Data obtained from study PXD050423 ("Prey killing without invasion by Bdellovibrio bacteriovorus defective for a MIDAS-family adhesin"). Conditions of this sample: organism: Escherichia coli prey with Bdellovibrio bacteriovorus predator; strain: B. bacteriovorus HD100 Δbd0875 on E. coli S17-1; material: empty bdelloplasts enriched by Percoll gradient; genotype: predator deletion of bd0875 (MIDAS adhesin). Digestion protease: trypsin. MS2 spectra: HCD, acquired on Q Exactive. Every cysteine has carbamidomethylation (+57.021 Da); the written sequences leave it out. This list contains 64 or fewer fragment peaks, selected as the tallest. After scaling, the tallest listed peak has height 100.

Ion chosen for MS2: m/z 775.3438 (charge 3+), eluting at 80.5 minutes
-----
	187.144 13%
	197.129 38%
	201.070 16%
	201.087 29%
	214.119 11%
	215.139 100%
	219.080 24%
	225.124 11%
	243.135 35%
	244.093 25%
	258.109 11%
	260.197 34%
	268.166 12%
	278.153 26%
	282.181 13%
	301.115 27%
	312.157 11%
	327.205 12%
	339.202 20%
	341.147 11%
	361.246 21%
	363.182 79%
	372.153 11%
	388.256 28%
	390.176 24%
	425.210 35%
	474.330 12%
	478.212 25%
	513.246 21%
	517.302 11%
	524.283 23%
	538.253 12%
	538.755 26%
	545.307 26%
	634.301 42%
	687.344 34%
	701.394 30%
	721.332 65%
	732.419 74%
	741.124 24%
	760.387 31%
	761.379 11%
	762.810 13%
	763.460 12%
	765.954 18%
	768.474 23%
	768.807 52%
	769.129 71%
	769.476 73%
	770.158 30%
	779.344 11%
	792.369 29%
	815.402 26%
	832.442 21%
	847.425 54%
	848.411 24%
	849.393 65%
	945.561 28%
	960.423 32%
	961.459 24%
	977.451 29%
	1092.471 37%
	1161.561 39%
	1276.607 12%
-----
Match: EALEMCWQAIDQGASGVDMGR (99%)
Modified residues: only the fixed ones; Elemental formula: C95H150N28O34S3; Precursor neutral mass: 2323.010 Da
Marked peaks:
y3 +MGR: 363.182
y4 +D: 478.212
y6 +GV: 634.301
y7 +S: 721.332
y8 +A: 792.369
y9 +G: 849.393
y10 +Q: 977.451
y11 +D: 1092.471
y13 +AI: 1276.607
b2 +EA: 201.087
y10-NH3: 960.423
internal DQG: 301.115
internal DQGA: 372.153